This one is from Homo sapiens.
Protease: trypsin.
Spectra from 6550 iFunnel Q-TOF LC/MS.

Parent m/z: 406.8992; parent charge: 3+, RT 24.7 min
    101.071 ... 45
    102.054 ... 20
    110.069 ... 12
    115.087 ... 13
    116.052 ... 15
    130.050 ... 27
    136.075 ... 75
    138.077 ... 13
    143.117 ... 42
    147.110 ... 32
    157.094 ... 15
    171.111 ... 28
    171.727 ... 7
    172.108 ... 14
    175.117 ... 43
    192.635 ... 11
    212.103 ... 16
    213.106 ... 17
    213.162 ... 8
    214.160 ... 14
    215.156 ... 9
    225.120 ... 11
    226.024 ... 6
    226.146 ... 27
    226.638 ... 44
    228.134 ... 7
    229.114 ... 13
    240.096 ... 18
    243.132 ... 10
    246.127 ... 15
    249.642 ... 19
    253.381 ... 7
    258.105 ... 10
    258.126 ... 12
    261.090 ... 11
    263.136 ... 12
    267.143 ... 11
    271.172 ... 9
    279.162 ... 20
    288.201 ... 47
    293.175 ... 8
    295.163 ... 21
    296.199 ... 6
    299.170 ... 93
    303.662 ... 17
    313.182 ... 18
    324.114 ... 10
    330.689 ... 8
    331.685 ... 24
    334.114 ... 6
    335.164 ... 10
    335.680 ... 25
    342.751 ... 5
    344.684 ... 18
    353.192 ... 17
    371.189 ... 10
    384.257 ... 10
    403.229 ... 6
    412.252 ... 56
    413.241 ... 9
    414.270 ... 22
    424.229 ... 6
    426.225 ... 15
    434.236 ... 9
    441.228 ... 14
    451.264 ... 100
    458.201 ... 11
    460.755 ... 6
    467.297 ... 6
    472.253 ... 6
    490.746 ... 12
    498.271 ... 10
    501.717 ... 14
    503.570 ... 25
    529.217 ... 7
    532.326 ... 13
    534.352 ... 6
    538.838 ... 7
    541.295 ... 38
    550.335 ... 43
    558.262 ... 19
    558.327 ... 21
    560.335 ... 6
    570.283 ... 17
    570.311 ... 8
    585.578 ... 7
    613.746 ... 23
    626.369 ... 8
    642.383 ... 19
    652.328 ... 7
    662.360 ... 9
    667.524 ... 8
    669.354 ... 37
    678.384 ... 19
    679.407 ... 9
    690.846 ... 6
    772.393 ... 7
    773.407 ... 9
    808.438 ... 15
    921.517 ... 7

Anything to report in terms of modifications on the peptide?
Nope.

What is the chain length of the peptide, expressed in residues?
Residue count: 10.

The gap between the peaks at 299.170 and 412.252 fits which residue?
Observed 113.082, residue mass 113.084, matched to leucine or isoleucine (L/I).

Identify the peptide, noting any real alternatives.
VAQLEQVYIR (prob. 99%)

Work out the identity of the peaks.
175.117 y1, 288.201 y2, 451.264 y3, 550.335 y4, 678.384 y5, 460.755 y7++, 171.111 b2, 299.170 b3, 412.252 b4, 541.295 b5, 669.354 b6, 434.236 y3-NH3, 652.328 b6-NH3, 143.117 a2, 271.172 a3, 384.257 a4, 371.189 int. QLE, 101.071 immonium Q, 102.054 immonium E, 136.075 immonium Y

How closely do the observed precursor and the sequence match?
Theory gives m/z 406.8996; the error is then -0.9 ppm.

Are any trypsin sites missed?
Zero.

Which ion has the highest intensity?
m/z 451.264: y3, the last 3 residues (YIR), charge 1+.